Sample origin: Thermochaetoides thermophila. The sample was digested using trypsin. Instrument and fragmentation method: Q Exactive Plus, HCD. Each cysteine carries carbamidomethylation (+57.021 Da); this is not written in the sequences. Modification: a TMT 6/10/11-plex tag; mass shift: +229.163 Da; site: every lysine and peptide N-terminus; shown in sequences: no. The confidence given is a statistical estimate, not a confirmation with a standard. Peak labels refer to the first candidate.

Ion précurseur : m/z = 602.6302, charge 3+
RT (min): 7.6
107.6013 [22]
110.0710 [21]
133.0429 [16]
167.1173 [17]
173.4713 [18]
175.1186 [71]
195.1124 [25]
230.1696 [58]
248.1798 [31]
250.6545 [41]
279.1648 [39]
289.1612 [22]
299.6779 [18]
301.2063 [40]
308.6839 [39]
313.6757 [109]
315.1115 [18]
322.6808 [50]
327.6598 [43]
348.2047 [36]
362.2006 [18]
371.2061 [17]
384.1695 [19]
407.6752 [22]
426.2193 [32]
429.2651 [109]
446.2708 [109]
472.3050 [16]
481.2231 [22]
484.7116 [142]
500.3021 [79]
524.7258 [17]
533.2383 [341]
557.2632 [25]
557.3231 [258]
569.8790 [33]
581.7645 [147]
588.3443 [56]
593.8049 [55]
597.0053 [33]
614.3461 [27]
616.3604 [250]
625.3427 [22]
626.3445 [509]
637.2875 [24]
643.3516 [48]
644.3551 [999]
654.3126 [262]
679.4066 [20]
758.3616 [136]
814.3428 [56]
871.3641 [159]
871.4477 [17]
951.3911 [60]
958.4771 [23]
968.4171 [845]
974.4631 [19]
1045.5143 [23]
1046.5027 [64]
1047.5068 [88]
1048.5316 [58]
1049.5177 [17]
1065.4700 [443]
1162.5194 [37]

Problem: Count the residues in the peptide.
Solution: Peptide length = 15 residues.

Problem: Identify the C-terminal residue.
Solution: R, that is, arginine.

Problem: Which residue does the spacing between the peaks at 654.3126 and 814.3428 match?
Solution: They sit 160.0302 apart, and that matches cysteine (C) with carbamidomethylation (residue mass 160.0306).

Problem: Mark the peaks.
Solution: y1 175.1186; y2 289.1612; y3 426.2193; y4 557.2632; y5 654.3126; y5++ 327.6598; y6 814.3428; y6++ 407.6752; y7 871.3641; y8 968.4171; y8++ 484.7116; y9 1065.4700; y9++ 533.2383; y10 1162.5194; y10++ 581.7645; b1 301.2063; b2 429.2651; b3 500.3021; b4 557.3231; b5 644.3551; y5-NH3 637.2875; y8-NH3 951.3911; y9-NH3++ 524.7258; b5-H2O 626.3445; a3 472.3050; a5 616.3604; internal PP-CO 167.1173; internal PP 195.1124; internal PGC 315.1115; immonium H 110.0710; immonium C(cam) 133.0429; tag ion 230.1696

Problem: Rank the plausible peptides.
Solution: AQAGSPPPGCPMHNR, confident

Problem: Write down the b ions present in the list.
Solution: b1, b2, b3, b4 and b5.

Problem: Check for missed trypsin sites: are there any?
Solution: The peptide contains none.